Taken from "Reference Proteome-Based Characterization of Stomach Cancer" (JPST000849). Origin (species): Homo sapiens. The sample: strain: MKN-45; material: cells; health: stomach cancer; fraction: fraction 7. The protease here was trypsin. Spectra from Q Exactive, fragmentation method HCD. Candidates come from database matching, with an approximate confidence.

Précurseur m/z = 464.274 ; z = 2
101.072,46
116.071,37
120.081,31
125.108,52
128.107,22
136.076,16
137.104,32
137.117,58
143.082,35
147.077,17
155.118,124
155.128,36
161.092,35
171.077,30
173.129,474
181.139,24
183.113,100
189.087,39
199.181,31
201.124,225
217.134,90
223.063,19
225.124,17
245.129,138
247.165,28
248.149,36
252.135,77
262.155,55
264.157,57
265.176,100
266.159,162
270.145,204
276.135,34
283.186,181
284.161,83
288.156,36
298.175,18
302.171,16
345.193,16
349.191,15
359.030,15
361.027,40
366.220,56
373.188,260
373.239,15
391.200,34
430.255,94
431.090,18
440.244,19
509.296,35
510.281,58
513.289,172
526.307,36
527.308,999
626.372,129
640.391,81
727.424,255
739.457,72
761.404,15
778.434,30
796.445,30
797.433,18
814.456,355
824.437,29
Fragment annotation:
155.128,y1
283.186,y2
430.255,y3
527.308,y4
264.157,y4²⁺
640.391,y5
727.424,y6
814.456,y7
201.124,b2
288.156,b3
137.117,y1-H2O
265.176,y2-H2O
266.159,y2-NH3
509.296,y4-H2O
510.281,y4-NH3
796.445,y7-H2O
797.433,y7-NH3
183.113,b2-H2O
270.145,b3-H2O
173.129,a2
217.134,internal PF-CO
245.129,internal PF
276.135,internal FQ
298.175,internal SLP
373.188,internal PFQ
101.072,imm. Q
120.081,imm. F
Proposed peptide: LSSLPFQK[+8.0142] (99%)
Mods: a heavy SILAC label on K8; Elemental formula: C37[13C]6H70N8[15N]2O12; Cleavages seen: 7 of 7; Residues the ladder does not order: none